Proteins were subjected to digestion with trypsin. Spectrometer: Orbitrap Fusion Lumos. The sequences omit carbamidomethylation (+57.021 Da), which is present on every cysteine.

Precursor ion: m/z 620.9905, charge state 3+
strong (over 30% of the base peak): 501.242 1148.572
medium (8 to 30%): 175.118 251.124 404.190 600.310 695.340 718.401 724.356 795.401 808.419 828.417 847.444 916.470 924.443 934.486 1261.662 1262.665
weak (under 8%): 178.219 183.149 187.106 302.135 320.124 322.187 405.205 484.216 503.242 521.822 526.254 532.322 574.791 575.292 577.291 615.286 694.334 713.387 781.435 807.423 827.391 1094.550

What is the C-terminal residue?
R = arginine.

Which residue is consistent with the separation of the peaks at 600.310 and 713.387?
The residue matching the gap of 113.077 is leucine or isoleucine (L/I), residue mass 113.084.

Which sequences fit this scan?
ALHPLWESVDLVPGGDR
Probability: 0.99

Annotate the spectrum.
175.118 [y1] | 187.106 [int(SV)] | 251.124 [y5^2] | 302.135 [int(SVD)] | 322.187 [b3] | 404.190 [y4] | 484.216 [y5-17] | 501.242 [y5] | 532.322 [b5] | 574.791 [b10^2] | 575.292 [b10^2 iso1] | 600.310 [y6] | 713.387 [y7] | 718.401 [b6] | 828.417 [y8] | 847.444 [b7] | 916.470 [b8-18] | 934.486 [b8] | 1148.572 [b10] | 1261.662 [b11] | 1262.665 [b11 iso1]

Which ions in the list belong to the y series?
y1, y4, y5, y6, y7 and y8.

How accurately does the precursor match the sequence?
theoretical_mz=620.9916; error=-1.8 ppm.

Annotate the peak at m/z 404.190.
m/z 404.190, ion y4, the last 4 residues (GGDR), charge 1+.

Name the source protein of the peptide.
Carbonic anhydrase 5B, mitochondrial (CA5B, Q9Y2D0), residues 47 to 63.